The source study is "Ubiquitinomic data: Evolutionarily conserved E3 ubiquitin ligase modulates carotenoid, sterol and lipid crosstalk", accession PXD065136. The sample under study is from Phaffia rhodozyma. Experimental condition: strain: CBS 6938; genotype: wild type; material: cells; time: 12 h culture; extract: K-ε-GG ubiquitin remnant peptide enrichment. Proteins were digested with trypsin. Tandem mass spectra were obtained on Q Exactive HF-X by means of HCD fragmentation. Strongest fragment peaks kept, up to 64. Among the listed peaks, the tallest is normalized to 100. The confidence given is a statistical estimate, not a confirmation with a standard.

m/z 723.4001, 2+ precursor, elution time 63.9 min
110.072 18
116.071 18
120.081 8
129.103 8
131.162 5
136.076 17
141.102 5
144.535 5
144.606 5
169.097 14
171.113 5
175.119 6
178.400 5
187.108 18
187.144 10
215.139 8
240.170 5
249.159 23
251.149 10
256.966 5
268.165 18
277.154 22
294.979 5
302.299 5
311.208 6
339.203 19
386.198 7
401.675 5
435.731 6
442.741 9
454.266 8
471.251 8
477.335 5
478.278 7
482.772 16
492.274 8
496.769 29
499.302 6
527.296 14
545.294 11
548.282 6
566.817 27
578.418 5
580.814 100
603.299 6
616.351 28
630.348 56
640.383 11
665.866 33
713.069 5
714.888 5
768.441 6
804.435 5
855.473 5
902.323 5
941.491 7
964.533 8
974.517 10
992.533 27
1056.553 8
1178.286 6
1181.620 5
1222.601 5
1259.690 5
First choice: YLLHIQSHPAVAP - 0.99
PTMs: none
Elemental formula: C68H104N18O17
Calculated monoisotopic mass: 1444.7827 Da
Intensity explained: 66%
Bonds covered: 11 of 12
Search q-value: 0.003
Organism: Phaffia rhodozyma
Termini: one end was not made by the enzyme
Matched peaks: 116.07 = y1 +P, 187.11 = y2 +A, 454.27 = y5 +PAV, 1056.55 = y10, 277.15 = b2 +YL, 527.30 = b4 +LH, 640.38 = b5 +I, 768.44 = b6 +Q, 855.47 = b7 +S, 992.53 = b8 +H, 496.77 = b8++, 545.29 = b9++ +P, 580.81 = b10++ +A, 1259.69 = b11 +V, 630.35 = b11++, 665.87 = b12++ +A, 169.10 = y2-H2O, 268.17 = y3-H2O, 339.20 = y4-H2O, 974.52 = b8-H2O, 249.16 = a2, 499.30 = a4, 964.53 = a8, 714.89 = prec-NH3++, 171.11 = int AV, 251.15 = int LH, 110.07 = imm H, 136.08 = imm Y